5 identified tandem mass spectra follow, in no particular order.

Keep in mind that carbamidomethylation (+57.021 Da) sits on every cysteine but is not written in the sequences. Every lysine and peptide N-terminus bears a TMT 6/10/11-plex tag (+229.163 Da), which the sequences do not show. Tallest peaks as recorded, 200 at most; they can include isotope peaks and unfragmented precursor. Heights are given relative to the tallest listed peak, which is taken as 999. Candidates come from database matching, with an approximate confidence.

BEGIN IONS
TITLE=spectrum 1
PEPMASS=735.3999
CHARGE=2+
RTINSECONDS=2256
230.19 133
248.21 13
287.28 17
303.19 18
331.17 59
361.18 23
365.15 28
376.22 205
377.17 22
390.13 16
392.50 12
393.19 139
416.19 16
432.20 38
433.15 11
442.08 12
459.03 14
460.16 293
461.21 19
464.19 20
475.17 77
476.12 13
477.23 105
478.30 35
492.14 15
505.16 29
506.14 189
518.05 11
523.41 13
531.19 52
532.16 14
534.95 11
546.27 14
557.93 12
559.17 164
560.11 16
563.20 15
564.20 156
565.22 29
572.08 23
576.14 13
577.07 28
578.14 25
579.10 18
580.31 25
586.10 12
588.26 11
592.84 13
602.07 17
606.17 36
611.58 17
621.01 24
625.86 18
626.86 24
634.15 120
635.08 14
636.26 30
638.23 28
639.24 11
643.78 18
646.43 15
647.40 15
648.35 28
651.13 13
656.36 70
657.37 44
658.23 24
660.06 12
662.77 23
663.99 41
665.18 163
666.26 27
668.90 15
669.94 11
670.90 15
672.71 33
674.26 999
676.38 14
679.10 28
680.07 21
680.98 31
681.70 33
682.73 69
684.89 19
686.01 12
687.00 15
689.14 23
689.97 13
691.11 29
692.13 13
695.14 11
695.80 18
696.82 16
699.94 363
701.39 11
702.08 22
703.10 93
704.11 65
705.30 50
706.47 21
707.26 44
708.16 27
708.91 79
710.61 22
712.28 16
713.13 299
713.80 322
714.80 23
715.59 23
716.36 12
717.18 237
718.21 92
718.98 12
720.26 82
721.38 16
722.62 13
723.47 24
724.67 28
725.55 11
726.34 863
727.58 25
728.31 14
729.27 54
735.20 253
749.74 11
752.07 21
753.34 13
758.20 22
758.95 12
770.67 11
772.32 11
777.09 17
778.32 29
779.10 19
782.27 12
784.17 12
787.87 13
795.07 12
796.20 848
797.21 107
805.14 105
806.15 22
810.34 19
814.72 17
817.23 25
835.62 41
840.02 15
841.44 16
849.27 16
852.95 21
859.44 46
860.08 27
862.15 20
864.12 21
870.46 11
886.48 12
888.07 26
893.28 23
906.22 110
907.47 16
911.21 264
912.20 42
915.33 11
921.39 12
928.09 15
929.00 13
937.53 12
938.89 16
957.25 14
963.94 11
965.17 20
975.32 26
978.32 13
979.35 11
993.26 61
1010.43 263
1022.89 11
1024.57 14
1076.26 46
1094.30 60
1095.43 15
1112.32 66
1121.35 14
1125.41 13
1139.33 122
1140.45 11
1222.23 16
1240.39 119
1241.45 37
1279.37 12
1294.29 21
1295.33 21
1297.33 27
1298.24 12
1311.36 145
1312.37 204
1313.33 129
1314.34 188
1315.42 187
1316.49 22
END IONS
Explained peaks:
y1	376.22
y2	477.23
y3	564.20
y4	665.18
y5	796.20
y6	911.21
y7	1010.43
y7²⁺	506.14
y8	1139.33
b1	331.17
b2	460.16
b3	559.17
b4	674.26
b5	805.14
b6	906.22
b8	1094.30
y5-H2O	778.32
y6-H2O	893.28
b7-H2O	975.32
a2	432.20
a3	531.19
p-H2O²⁺	726.34
y1+i	377.17
b2+i	461.21
y2+i	478.30
b3+i	560.11
y3+i	565.22
y4+i	666.26
y5+i	797.21
b5+i	806.15
y6+i	912.20
b8+i	1095.43
y8+i	1140.45
Likeliest peptide: TEVDMTSTK
Match confidence: very high, 99%
Theoretical neutral mass: 1468.7849 Da
Matched intensity: 46%
Taxon: Mus musculus
Order taken from the database: none

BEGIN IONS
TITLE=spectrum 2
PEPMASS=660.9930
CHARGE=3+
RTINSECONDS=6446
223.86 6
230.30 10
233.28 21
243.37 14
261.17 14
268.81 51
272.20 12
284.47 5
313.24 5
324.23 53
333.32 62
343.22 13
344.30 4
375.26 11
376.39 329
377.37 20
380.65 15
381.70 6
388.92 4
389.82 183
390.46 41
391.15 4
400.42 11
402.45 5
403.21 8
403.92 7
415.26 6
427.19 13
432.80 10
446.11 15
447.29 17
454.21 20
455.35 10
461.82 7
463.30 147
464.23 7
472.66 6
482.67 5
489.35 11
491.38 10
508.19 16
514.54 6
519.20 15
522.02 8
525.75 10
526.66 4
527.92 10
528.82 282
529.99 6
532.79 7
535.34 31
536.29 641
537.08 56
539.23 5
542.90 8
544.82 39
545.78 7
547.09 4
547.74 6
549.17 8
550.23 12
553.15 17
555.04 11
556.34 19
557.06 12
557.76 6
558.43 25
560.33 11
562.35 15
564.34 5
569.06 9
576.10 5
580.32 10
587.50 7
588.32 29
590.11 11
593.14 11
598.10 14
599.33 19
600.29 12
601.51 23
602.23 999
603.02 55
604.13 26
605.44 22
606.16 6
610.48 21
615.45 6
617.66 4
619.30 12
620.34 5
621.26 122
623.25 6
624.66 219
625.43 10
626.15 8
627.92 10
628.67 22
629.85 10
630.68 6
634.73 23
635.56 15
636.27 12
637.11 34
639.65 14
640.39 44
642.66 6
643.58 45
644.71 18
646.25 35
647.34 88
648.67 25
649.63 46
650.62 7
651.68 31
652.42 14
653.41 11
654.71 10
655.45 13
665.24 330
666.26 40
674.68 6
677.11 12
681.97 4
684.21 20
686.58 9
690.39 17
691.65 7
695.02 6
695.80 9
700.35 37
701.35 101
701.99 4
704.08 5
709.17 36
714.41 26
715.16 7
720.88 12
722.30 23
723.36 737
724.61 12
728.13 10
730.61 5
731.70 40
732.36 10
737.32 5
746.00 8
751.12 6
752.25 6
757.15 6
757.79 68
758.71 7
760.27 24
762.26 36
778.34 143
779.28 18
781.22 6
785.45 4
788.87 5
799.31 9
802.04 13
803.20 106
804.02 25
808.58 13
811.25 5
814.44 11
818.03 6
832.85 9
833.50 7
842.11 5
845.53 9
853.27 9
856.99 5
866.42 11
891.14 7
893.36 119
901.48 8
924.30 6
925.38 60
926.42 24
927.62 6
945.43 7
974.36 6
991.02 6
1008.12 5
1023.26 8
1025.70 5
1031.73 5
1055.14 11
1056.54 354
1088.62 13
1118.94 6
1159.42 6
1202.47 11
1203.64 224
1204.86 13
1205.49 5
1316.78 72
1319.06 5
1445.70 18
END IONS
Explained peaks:
y1	376.39
y2	536.29
y2²⁺	268.81
y3	665.24
y3²⁺	333.32
y4	778.34
y4²⁺	389.82
y5	925.38
y5²⁺	463.30
y6²⁺	544.82
y7²⁺	610.48
b5	762.26
b6	893.36
b7	1056.54
b7²⁺	528.82
b8	1203.64
b9	1316.78
b10²⁺	723.36
b11²⁺	803.20
y3-H2O	647.34
b10-H2O²⁺	714.41
b4 or b8²⁺	602.23
y1+i	377.37
y3+i	666.26
y4+i	779.28
y5+i	926.42
Likeliest peptide: LGSDCMYFLECK
Match confidence: very high, 99%
Theoretical neutral mass: 1979.9561 Da
Matched intensity: 66%
Taxon: Mus musculus
Order taken from the database: L1-C5

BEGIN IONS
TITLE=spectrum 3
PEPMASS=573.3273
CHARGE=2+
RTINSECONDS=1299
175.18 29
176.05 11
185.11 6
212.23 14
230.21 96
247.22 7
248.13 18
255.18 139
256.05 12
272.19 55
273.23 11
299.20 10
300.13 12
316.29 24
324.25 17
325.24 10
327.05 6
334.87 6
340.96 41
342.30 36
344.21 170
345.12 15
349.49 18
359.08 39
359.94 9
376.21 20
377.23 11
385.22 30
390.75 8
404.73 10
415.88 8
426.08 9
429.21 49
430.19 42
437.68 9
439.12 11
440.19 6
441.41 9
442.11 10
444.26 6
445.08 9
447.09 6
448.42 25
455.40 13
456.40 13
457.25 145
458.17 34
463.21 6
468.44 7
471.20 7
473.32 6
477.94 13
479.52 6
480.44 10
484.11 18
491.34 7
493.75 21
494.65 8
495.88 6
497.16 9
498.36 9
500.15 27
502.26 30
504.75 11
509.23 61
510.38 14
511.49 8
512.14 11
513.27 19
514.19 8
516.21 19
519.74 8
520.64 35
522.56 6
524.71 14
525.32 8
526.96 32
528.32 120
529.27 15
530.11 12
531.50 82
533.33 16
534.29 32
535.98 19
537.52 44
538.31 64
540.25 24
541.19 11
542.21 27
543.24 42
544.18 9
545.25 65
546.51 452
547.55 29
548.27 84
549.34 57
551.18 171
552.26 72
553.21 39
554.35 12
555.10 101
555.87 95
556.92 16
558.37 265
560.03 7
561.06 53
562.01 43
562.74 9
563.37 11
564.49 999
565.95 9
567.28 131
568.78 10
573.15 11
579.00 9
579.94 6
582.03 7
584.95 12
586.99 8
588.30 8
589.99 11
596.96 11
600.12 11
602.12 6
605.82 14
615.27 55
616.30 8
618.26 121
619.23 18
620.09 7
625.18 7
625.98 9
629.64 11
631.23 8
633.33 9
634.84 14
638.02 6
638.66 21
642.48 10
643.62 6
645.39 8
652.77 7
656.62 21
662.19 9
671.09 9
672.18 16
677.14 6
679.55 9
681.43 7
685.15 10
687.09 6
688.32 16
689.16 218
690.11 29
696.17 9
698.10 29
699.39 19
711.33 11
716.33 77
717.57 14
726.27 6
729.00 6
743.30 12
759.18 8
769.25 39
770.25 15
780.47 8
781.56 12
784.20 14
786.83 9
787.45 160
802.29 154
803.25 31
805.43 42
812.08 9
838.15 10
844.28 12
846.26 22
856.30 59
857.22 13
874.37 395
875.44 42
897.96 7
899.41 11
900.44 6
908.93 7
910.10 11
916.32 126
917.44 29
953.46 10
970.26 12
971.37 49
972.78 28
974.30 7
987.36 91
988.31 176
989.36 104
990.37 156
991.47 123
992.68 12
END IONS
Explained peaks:
y1	175.18
y2	272.19
y3	359.08
y6	618.26
y8	802.29
b1	344.21
b2	457.25
b3	528.32
b4	615.27
b5	716.33
b6	787.45
b7	874.37
y2-NH3	255.18
a2	429.21
p-H2O²⁺	564.49
y3+i	359.94
b2+i	458.17
b3+i	529.27
b4+i	616.30
y6+i	619.23
y8+i	803.25
b7+i	875.44
Likeliest peptide: NLASTASPR
Match confidence: very high, 99%
Theoretical neutral mass: 1144.6403 Da
Matched intensity: 36%
Taxon: Mus musculus
Order taken from the database: none

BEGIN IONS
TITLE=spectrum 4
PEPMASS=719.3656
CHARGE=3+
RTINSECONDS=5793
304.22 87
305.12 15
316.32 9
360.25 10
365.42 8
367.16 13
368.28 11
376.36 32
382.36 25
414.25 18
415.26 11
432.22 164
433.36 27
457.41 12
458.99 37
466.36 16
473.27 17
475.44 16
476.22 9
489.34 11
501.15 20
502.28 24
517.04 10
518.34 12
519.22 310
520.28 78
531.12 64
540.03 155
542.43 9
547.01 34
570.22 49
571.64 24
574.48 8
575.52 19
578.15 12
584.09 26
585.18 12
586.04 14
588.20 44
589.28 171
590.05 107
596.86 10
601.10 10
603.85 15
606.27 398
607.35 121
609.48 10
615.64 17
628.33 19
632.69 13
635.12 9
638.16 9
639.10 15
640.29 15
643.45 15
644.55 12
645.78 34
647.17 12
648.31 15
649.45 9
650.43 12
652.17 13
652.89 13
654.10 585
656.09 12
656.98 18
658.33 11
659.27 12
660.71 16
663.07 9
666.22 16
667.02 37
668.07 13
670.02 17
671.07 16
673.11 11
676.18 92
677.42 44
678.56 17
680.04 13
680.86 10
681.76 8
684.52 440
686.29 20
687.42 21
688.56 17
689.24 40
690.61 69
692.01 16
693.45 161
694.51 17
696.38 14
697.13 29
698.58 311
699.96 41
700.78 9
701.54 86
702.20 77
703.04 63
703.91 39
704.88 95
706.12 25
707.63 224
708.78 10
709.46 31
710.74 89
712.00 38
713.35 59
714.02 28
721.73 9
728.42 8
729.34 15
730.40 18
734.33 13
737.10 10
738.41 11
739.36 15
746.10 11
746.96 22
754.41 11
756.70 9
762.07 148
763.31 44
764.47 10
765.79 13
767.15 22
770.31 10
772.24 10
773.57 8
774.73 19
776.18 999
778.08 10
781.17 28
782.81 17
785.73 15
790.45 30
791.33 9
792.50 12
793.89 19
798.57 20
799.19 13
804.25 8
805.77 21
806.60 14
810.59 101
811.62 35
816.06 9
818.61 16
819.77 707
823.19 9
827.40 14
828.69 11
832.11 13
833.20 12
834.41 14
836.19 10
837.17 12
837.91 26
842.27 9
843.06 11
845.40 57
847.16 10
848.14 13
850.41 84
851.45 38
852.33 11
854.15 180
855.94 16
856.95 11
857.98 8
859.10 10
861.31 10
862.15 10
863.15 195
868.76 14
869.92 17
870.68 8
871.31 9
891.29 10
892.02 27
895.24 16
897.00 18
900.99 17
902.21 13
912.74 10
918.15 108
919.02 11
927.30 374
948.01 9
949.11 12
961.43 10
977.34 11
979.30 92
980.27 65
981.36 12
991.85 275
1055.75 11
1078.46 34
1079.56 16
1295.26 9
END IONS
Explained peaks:
y2	304.22
y3	432.22
y4	519.22
y5	606.27
y7	850.41
y8	979.30
b5²⁺	382.36
b10²⁺	654.10
b12²⁺	776.18
b13²⁺	819.77
b14²⁺	863.15
b15²⁺	927.30
b16²⁺	991.85
y4-H2O	501.15
y4-NH3	502.28
y5-H2O	588.20
b13-H2O²⁺	810.59
b14-H2O²⁺	854.15
b15-H2O²⁺	918.15
y9²⁺ or b8²⁺	540.03
b9²⁺ or y5-NH3	589.28
b11-H2O²⁺ or b11-NH3²⁺	710.74
y3+i	433.36
y4+i	520.28
y5+i	607.35
y7+i	851.45
y8+i	980.27
Likeliest peptide: HPEGIVSEVEMLSSQER
Match confidence: very high, 99%
Theoretical neutral mass: 2155.0782 Da
Matched intensity: 55%
Taxon: Mus musculus
Order taken from the database: H1-I5, V6-V9, M11-L12

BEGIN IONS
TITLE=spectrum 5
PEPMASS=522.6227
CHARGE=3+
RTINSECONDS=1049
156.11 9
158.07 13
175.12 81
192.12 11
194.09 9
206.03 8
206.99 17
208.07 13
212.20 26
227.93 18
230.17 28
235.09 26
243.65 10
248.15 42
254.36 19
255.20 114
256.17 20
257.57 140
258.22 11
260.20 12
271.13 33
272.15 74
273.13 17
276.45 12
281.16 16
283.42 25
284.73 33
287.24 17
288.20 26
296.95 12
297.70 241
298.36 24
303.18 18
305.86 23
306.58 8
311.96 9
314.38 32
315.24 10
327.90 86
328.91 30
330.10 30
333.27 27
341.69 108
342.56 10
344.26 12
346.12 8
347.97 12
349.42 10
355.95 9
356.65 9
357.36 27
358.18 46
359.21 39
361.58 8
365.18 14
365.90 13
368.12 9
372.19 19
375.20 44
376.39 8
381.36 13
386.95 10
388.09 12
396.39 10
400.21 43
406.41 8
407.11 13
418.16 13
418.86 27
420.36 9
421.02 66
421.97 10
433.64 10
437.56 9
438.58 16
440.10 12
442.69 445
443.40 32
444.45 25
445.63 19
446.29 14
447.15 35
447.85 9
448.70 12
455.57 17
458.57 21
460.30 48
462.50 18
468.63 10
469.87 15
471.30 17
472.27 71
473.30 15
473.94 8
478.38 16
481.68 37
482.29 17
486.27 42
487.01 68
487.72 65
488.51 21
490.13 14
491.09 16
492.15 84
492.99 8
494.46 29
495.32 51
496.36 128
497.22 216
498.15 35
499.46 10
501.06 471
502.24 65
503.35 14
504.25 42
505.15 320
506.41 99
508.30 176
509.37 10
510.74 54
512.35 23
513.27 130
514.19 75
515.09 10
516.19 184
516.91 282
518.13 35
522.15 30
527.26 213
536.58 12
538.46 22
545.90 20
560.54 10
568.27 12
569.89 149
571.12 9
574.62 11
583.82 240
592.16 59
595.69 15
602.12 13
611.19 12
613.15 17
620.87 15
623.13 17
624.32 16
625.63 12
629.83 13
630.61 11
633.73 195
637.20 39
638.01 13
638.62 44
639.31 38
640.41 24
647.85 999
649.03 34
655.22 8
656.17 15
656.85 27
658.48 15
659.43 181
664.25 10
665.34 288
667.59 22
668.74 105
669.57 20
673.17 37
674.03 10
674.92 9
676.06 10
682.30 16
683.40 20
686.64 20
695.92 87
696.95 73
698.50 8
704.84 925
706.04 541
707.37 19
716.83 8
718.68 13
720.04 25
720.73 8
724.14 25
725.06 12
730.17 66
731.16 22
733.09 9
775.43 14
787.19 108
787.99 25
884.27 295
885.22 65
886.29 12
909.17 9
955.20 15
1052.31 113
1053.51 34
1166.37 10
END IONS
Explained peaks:
y1	175.12
y2	272.15
y3	400.21
y4	513.27
y5	673.17
y6	730.17
y7	787.19
y8	884.27
y8²⁺	442.69
y10	1052.31
b2	358.18
b5²⁺	341.69
b8²⁺	447.15
b10²⁺	583.82
b11²⁺	647.85
b3-NH3	497.22
b5-NH3	665.34
a2	330.10
a3	486.27
b9²⁺ or y10²⁺	527.26
b3-NH3+i	498.15
y5+i	674.03
y6+i	731.16
y8+i	885.22
Likeliest peptide: GARPAPGGCIQPR
Match confidence: very high, 99%
Theoretical neutral mass: 1564.8459 Da
Matched intensity: 33%
Taxon: Mus musculus
Order taken from the database: G1-A2, P4-A5

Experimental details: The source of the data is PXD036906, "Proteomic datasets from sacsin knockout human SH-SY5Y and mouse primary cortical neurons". The sample originates from Mus musculus. Lysates acetone precipitated, reduced, alkylated, trypsin digested, TMT labelled and mixed, high pH reversed-phase fractionated into 24 concatenated fractions; nanoLC C18 on Orbitrap Fusion Lumos in SPS-MS3 mode. The peptides come from proteins digested with trypsin. Which fragmentation method? CID. Fragment m/z values are accurate only to about 0.5.